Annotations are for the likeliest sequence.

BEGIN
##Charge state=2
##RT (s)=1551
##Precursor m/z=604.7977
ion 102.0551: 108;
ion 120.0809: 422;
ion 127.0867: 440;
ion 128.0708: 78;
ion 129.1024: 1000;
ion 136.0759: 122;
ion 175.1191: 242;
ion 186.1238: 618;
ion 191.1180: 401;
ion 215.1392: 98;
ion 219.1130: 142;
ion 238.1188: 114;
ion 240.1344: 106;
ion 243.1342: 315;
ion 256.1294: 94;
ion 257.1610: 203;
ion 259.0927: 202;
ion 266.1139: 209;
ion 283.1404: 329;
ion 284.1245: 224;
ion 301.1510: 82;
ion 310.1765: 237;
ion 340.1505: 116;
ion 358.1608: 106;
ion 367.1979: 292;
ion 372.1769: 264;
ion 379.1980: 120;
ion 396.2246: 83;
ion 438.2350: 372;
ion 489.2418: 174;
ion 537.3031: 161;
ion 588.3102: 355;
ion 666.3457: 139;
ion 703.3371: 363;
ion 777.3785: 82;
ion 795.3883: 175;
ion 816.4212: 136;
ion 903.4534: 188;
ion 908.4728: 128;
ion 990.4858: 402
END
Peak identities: 175.1191 [y1]; 489.2418 [y4]; 588.3102 [y5]; 703.3371 [y6]; 816.4212 [y7]; 903.4534 [y8]; 990.4858 [y9]; 219.1130 [b2]; 191.1180 [a2]; 120.0809 [immonium F]
Best hit: AFSSLDVAQDR 0.99
Modified residues: none
Monoisotopic mass: 1207.5833 Da
Precursor mass error: -2.0 ppm
Cleavages seen: 7 of 10
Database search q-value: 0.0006
Protein match: SMB domain-containing protein (O3P69_007356, A0AAW0V3Y8)
Position in protein: 316-326
Taxon: Scylla paramamosain
Neutral mass: 1207.581 Da
Specificity: one end was not made by the enzyme

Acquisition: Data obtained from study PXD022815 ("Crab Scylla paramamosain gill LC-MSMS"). Source species: Scylla paramamosain. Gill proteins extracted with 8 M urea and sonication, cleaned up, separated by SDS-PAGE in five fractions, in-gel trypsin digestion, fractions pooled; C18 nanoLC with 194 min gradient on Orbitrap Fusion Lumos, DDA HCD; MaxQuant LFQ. The digestion used trypsin. The spectra come from Orbitrap Fusion Lumos, and fragmentation was by HCD.